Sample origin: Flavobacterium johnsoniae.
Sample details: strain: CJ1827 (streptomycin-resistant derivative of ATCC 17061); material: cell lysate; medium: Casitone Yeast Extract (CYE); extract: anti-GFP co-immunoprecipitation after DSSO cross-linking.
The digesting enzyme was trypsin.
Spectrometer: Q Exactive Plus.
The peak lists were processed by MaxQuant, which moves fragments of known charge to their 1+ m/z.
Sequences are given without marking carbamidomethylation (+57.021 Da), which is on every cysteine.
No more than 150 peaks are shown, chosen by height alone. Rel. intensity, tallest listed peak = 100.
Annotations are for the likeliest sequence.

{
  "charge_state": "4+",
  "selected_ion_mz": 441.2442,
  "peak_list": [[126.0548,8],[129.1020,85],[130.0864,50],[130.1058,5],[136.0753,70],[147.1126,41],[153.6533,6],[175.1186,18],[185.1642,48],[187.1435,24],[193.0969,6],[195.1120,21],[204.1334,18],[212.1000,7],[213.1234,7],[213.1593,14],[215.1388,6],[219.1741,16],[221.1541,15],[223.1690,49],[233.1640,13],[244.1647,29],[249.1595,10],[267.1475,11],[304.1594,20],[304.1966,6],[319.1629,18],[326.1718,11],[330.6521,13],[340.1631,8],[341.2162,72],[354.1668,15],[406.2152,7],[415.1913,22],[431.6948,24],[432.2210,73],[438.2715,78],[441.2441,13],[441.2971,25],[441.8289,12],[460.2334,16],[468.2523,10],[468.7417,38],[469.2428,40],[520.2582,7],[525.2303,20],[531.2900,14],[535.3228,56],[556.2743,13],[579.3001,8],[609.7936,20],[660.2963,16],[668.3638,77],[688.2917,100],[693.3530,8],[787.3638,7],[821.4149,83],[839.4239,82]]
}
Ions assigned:
147.1126  y1 +K
244.1647  y2 +P
341.2162  y3 +P
438.2715  y4 +P
535.3228  y5 +P
839.4239  b7
468.7417  b8^2 +P
129.1020  y1-18
130.0864  y1-17
354.1668  b3-18
693.3530  b6-18
821.4149  b7-18
460.2334  b8-17^2
441.2441  precursor^4
340.1631  internal PNQ
468.2523  internal KPNQ
130.1058  y1-18+i
469.2428  b8^2+i
Peptide call: EEIKPNQPPPPPPPPK (90%)
Theoretical neutral mass: 1760.9461 Da | Share of listed intensity explained: 45% | Order not shown by the fragments: E1-Q7